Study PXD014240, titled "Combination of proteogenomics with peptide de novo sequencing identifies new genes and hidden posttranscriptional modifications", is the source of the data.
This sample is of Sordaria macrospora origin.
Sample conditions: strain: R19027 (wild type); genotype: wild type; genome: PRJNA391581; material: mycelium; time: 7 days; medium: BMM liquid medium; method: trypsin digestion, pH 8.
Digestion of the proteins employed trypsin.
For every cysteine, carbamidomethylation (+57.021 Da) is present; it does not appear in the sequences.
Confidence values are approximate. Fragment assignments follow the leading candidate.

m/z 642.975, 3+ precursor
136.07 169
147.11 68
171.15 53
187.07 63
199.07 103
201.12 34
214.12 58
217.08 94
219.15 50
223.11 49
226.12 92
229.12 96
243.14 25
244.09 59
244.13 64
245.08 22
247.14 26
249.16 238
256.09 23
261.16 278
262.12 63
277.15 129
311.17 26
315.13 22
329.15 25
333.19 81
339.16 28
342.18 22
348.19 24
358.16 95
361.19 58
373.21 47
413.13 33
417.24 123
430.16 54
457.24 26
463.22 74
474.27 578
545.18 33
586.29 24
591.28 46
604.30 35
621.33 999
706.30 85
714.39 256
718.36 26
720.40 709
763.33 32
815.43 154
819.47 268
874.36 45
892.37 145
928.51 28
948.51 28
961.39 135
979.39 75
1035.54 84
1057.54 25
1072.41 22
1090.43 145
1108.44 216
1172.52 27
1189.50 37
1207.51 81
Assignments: y1 +K = 147.11; y2 +N = 261.16; y4 +GV = 417.24; y5 +G = 474.27; y6 +F = 621.33; y6^2 = 311.17; y7 +V = 720.40; y8 +V = 819.47; y9 +E = 948.51; y10 +S = 1035.54; b2 +YL = 277.15; b3 +A = 348.19; b4 +D = 463.22; b5 +Q = 591.28; b6 +D = 706.30; b7 +G = 763.33; b8 +E = 892.37; b9 +S = 979.39; b10 +E = 1108.44; b11 +V = 1207.51; y2-H2O = 243.14; y2-NH3 = 244.13; y5-NH3 = 457.24; y6-NH3 = 604.30; b8-H2O = 874.36; b9-H2O = 961.39; b10-H2O = 1090.43; b11-H2O = 1189.50; a2 = 249.16; internal-AD = 187.07; internal-ES-H2O = 199.07; internal-EV-CO = 201.12; internal-VN = 214.12; internal-ES = 217.08; internal-VF-CO = 219.15; internal-EV = 229.12; internal-DQ = 244.09; internal-VF = 247.14; internal-FGG = 262.12; internal-ADQ = 315.13; internal-VFGG = 361.19; internal-ADQD = 430.16
Proposed peptide: YLADQDGESEVVFGGVNK - 0.99
PTMs: none; Molecular formula: C84H127N21O31; Share of listed intensity explained: 81%; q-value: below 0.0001; Protein: Peptidase A1 domain-containing protein (SMACR_03712, A0A8S8ZYK3); Residues: 225-242; Order not shown by the fragments: Y1-L2, G15-V16